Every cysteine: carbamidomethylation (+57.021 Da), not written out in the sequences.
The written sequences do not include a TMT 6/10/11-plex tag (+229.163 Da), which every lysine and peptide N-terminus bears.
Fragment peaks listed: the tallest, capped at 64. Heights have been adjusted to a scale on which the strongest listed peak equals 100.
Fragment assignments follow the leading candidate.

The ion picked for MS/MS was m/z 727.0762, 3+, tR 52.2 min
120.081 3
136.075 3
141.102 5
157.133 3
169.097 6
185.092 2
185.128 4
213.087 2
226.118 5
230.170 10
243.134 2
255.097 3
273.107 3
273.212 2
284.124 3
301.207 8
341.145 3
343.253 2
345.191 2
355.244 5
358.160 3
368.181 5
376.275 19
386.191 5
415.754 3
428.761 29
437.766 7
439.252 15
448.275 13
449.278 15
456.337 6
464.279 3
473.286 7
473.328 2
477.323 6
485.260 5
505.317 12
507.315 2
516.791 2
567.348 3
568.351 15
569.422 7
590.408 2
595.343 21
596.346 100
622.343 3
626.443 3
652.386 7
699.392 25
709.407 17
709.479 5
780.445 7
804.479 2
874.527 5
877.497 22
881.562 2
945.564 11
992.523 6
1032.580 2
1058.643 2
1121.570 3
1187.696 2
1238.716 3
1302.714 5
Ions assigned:
Imm-F 120.081
int. PAG 226.118
cleaved tag 230.170
int. DPA 284.124
int. DPAG 341.145
b1+ 343.253
int. LED 358.160
y1+ 376.275
y6++ 439.252
b2+ 456.337
y2+ 505.317
b3+ 569.422
b4+ 626.443
y3+ 652.386
y4+ 709.407
b5-H2O+ 709.479
y5+ 780.445
b6+ 874.527
y6+ 877.497
b7-CH4SO+ 881.562
b7+ 945.564
y7+ 992.523
b8+ 1058.643
y8+ 1121.570
b9+ 1187.696
b10-CH4SO+ 1238.716
b10+ 1302.714
Call: LIIGTM(+15.99)ALEDPAGFEK (0.99)
Chemical formula: C93[13C]8H165N19[15N]2O29S
Theoretical neutral mass: 2178.2012 Da
Bond coverage: 14 of 15
Protein: 1-(5-phosphoribosyl)-5-[(5-phosphoribosylamino)methylideneamino] imidazole-4-carboxamide isomerase (hisA, A0A6P1ZFK2)
Location: 104-119
Residues whose order the peaks leave open: T5-M6

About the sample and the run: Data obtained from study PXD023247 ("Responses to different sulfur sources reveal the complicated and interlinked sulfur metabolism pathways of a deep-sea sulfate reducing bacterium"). Derived from Oceanidesulfovibrio marinus. Experimental condition: run type: fraction series; strain: CS1; material: cells. The peptides result from digestion with trypsin. Acquisition details: instrument Q Exactive Plus, fragmentation HCD.